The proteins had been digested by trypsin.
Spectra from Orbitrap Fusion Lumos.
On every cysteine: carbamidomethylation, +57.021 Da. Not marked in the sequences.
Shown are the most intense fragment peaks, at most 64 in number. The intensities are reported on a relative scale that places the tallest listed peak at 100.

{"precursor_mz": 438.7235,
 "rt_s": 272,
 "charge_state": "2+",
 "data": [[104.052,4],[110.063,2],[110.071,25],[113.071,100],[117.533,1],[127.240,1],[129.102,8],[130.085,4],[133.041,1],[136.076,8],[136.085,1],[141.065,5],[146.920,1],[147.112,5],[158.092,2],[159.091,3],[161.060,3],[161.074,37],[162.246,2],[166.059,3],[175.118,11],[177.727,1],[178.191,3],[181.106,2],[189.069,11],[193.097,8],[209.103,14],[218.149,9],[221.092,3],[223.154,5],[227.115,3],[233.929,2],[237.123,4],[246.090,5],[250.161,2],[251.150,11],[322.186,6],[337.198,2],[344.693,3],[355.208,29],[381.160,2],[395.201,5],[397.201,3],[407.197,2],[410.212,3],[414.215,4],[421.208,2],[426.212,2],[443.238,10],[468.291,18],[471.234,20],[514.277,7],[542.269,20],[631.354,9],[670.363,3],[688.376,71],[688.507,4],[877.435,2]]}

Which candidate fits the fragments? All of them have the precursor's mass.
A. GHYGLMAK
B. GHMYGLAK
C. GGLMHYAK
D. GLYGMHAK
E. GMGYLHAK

Choice E (GMGYLHAK). Count the b and y ions that match: 3 for A, 3 for B, 3 for C, 4 for D and 10 for E.

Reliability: near certain, 99%
Peak annotations: 147.112 (y(1)+) | 218.149 (y(2)+) | 355.208 (y(3)+) | 468.291 (y(4)+) | 631.354 (y(5)+) | 688.376 (y(6)+) | 344.693 (y(6)++) | 410.212 (y(7)++) | 189.069 (b(2)+) | 246.090 (b(3)+) | 129.102 (y(1)-H2O+) | 130.085 (y(1)-NH3+) | 337.198 (y(3)-H2O+) | 161.074 (a(2)+) | 181.106 (internal-HA-CO) | 193.097 (internal-GY-CO) | 209.103 (internal-HA) | 221.092 (internal-GY) | 223.154 (internal-LH-CO) | 251.150 (internal-LH) | 322.186 (internal-LHA) | 414.215 (internal-YLH) | 471.234 (internal-GYLH) | 104.052 (imm M) | 110.071 (imm H) | 136.076 (imm Y)